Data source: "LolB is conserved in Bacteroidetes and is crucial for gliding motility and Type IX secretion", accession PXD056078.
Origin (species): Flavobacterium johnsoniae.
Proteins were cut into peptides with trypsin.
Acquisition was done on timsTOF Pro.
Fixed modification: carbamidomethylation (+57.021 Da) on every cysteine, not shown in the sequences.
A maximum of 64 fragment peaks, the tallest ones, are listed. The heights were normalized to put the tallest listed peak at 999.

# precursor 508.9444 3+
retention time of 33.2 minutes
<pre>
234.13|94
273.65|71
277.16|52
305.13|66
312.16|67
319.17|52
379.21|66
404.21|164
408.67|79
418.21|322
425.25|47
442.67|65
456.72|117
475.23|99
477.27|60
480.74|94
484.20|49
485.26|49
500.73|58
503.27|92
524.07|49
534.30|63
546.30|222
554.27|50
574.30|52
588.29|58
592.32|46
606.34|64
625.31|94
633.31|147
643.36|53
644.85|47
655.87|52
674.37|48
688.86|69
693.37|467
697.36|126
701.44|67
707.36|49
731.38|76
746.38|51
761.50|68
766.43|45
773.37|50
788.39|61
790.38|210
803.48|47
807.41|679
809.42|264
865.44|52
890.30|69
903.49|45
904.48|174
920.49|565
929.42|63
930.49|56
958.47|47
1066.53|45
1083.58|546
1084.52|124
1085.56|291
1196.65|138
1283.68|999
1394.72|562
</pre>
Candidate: LQSLYLNFKNER
Estimated confidence: 99%
PTMs: none | Elemental formula: C69H109N19O20 | Calculated monoisotopic mass: 1523.8096 Da | Matched intensity: 47% | Cleavages seen: 6 of 11 | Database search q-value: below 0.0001 | Measured neutral mass: 1523.811 Da
Peak annotations: 273.65 is y4^2+, 312.16 is b3-17, 404.21 is y6^2+, 418.21 is y3, 503.27 is prec-17^3+, 546.30 is y4, 693.37 is y5, 697.36 is y11-18^2+, 790.38 is y6-17, 807.41 is y6, 1066.53 is y8-17, 1196.65 is y9, 1283.68 is y10, 1394.72 is y11-17